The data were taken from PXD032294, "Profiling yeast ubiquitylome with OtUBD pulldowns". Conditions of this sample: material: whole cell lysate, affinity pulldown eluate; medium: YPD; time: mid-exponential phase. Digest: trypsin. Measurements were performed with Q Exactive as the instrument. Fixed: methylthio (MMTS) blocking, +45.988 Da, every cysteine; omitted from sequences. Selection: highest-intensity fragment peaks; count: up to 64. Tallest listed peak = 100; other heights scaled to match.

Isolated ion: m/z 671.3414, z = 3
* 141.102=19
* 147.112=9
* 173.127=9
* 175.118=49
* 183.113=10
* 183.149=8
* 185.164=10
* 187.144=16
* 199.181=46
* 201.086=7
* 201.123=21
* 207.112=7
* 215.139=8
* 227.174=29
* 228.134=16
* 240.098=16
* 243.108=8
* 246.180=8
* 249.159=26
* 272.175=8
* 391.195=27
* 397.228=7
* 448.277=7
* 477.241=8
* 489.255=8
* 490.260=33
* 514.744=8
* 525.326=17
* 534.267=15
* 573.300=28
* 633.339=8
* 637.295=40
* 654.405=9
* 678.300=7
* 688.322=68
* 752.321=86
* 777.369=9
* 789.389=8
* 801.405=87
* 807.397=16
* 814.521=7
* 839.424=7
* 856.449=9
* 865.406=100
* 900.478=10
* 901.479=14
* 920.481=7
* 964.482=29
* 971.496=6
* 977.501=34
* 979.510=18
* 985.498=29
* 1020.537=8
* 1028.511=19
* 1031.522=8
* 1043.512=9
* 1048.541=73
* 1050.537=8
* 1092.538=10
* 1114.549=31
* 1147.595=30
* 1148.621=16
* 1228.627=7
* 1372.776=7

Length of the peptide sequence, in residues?
The peptide is 18 residues long.

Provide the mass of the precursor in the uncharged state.
The expression (m/z − 1.00728) × 3 evaluates to 2011.002 Da.

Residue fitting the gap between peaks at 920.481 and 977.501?
Here the gap is 57.020, a match for glycine (G) with its residue mass of 57.021.

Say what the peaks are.
175.12 (y1 +R), 391.20 (y3 +TD), 490.26 (y4 +V), 637.30 (y5 +M[Oxidation]), 752.32 (y6 +D), 865.41 (y7 +L), 964.48 (y8 +V), 1092.54 (y10 +GA), 534.27 (b4), 633.34 (b5 +V), 807.40 (b7 +SS), 920.48 (b8 +L), 977.50 (b9 +G), 489.26 (b9 2+), 1048.54 (b10 +A), 573.30 (y5-CH4SO), 688.32 (y6-CH4SO), 801.41 (y7-CH4SO), 900.48 (y8-CH4SO), 789.39 (b7-H2O), 1031.52 (b10-NH3), 1020.54 (a10), 173.13 (internal SL-CO), 183.11 (internal SL-H2O), 201.12 (internal SL), 228.13 (internal QV), 243.11 (internal NQ)

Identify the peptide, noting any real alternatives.
KYNQVSSLGAVLDM[Oxidation]VTDR
Certainty: 0.99

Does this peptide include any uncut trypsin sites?
After K1; 1 in total.